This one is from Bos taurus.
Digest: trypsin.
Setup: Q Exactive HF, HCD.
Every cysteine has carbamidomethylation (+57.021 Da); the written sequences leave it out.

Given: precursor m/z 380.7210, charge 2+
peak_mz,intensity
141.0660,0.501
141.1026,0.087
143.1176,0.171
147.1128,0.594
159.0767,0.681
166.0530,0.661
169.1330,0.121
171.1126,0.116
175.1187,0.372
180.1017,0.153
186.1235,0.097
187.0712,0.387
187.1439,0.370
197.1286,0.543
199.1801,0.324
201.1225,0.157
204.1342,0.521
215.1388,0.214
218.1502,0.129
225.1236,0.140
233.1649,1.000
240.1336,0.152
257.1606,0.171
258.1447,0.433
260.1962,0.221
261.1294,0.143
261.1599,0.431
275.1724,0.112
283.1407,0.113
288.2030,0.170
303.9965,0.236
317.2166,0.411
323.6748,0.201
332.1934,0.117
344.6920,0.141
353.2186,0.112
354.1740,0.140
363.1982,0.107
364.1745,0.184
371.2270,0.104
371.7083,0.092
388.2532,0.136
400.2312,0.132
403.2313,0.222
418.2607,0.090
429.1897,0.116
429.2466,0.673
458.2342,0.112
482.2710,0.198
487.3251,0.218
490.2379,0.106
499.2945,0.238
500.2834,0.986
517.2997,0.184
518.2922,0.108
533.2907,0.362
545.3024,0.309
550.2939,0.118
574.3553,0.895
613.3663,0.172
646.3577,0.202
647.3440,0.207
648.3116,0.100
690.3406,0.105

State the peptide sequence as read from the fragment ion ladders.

Precursor m/z 380.7210, charge 2+, neutral mass 759.427 Da.

y series, C-terminal end first, starting from the mass of water plus a proton (19.018):
y1 147.1128: +128.0950 = K
y2 275.1724: +128.0596 = Q
y(n) 500.2834: +225.1110 = tentatively P + Q, order unknown
y(n) 613.3663: +113.0829 = L/I
Spacing between the final y ion and MH+: 147.07 = F

The b-ion series, read from the N-terminus, with a start of 1.007 (one proton):
b2 261.1599: +260.1526 = tentatively F + L/I, order unknown
b3 332.1934: +71.0335 = A
b4 429.2466: +97.0532 = P
How far from the last b ion to MH+ minus water? 313.18 = a gap, not read here

Given the precursor mass, the b ion at 429.2466 and the y ion at 275.1724 break bonds that are 57.02 apart: G

The match is FLAPGQK (calculated mass 759.428 Da). These steps cannot tell L from I.

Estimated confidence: 99%
Matched peaks: 147.1128 y1; 233.1649 a2; 257.1606 y2-H2O; 258.1447 y2-NH3; 261.1599 b2; 275.1724 y2; 283.1407 int(PGQ); 332.1934 b3; 429.2466 b4; 500.2834 y5; 613.3663 y6